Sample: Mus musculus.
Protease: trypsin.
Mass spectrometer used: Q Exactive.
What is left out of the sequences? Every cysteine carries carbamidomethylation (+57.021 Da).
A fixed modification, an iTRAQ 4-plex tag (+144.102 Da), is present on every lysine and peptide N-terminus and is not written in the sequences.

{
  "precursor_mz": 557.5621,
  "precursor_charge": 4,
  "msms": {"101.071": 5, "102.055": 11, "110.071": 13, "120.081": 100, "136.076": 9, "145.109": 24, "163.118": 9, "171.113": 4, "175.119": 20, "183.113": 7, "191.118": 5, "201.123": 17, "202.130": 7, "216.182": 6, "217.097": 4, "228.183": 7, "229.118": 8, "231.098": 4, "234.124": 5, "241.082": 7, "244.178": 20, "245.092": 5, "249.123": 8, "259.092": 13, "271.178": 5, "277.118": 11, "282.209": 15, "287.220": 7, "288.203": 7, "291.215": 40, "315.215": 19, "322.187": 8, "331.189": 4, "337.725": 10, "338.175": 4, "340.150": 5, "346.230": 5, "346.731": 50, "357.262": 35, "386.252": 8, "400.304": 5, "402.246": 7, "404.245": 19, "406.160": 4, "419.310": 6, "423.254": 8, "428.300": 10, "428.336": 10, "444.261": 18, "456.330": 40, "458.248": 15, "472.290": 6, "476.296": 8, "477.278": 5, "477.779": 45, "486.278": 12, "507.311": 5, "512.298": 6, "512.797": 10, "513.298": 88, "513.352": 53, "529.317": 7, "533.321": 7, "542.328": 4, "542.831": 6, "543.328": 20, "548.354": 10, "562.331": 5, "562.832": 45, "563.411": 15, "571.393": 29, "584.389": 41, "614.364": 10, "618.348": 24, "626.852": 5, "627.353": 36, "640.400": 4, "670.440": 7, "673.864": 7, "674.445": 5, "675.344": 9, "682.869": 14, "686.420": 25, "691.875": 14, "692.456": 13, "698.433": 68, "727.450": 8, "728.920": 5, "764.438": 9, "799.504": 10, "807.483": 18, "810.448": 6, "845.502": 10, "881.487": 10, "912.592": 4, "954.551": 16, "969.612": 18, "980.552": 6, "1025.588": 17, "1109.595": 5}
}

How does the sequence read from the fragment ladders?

The 4+ precursor at m/z 557.5621 corresponds to a neutral mass of 2226.219 Da.

From a start of water plus a proton (19.018), the y ions read from the C-terminal end:
y1 291.215: +272.197 = K(+144.10)
y2 563.411: +272.196 = K(+144.10)
y3 692.456: +129.045 = E
y4 807.483: +115.027 = D
y5 954.551: +147.068 = F
y6 1025.588: +71.037 = A
End of the y ladder to MH+: 1201.64 = unidentified residues

b series, read from the N-terminus, beginning at a proton (1.007):
b1 244.178: +243.171 = V with the terminal +144.10
b2 357.262: +113.084 = L/I
b3 456.330: +99.068 = V
b4 513.352: +57.022 = G
b5 584.389: +71.037 = A
b6 698.433: +114.044 = N
b7 845.502: +147.069 = F

The complement of y 1025.588 lies 357.14 from b 845.502: unidentified residues

Result: VLVGANF<gap 357.14>AFDEKK, incomplete where a mass is shown. Mass does not tell L from I, so L stands for either.

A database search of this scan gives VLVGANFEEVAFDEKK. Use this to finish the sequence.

The gap of 357.14 is EEV, calculated 357.154.
Its calculated mass is 2226.226 Da, and the precursor gives 2226.219.

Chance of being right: 99%
Marked peaks:
291.215  y1 +K
563.411  y2 +K
282.209  y2²⁺
692.456  y3 +E
346.731  y3²⁺
807.483  y4 +D
404.245  y4²⁺
954.551  y5 +F
477.779  y5²⁺
1025.588  y6 +A
513.298  y6²⁺
562.832  y7²⁺ +V
627.353  y8²⁺ +E
691.875  y9²⁺ +E
244.178  b1 +V
357.262  b2 +L
456.330  b3 +V
513.352  b4 +G
584.389  b5 +A
698.433  b6 +N
845.502  b7 +F
674.445  y3-H2O
337.725  y3-H2O²⁺
618.348  y8-H2O²⁺
682.869  y9-H2O²⁺
216.182  a1
428.336  a3
670.440  a6
171.113  VA internal
201.123  EV-CO internal
229.118  EV internal
231.098  EE-CO internal
241.082  EE-H2O internal
249.123  FE-CO internal
259.092  EE internal
277.118  FE internal
402.246  EK internal
406.160  FEE internal
102.055  immonium E
120.081  immonium F
145.109  intact tag